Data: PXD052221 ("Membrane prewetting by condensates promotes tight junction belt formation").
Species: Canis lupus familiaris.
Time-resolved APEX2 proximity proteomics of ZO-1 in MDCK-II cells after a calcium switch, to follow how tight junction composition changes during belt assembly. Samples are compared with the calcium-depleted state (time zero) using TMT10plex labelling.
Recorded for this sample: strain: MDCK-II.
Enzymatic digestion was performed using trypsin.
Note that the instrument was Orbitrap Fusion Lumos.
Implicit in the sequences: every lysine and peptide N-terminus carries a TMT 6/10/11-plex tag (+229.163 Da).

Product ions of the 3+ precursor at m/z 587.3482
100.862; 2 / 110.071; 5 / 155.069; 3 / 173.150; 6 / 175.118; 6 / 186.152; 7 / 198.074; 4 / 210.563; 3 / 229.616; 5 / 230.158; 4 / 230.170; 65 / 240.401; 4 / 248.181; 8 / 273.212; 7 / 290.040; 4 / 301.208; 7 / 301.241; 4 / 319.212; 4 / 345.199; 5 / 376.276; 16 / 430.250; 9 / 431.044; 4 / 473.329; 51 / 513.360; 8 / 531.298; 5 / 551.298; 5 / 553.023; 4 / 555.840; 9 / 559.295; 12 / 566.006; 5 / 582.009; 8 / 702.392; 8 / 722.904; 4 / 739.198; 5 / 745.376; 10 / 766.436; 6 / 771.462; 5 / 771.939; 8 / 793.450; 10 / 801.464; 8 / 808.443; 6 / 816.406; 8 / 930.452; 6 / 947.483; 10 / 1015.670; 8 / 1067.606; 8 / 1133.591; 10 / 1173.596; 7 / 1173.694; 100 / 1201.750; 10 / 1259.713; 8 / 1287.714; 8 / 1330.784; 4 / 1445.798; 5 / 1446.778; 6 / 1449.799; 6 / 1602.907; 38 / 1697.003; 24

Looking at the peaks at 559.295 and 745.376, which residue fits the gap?
The separation is 186.081, consistent with tryptophan (W) at residue mass 186.079.

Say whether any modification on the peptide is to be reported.
No, there is none to report.

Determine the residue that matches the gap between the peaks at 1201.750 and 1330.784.
Gap of 129.034 observed, consistent with residue mass 129.043 for glutamate (E).

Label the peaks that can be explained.
376.276 [y1]; 473.329 [y2]; 1015.670 [y5]; 1201.750 [y6]; 1330.784 [y7]; 301.208 [b1]; 430.250 [b2]; 559.295 [b3]; 745.376 [b4]; 816.406 [b5]; 930.452 [b6]; 1287.714 [b7]; 273.212 [a1]; 531.298 [a3]; 1259.713 [a7]; 230.170 [whole tag]

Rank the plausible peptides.
AEEWANKPK 99%

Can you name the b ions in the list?
b1, b2, b3, b4, b5, b6 and b7.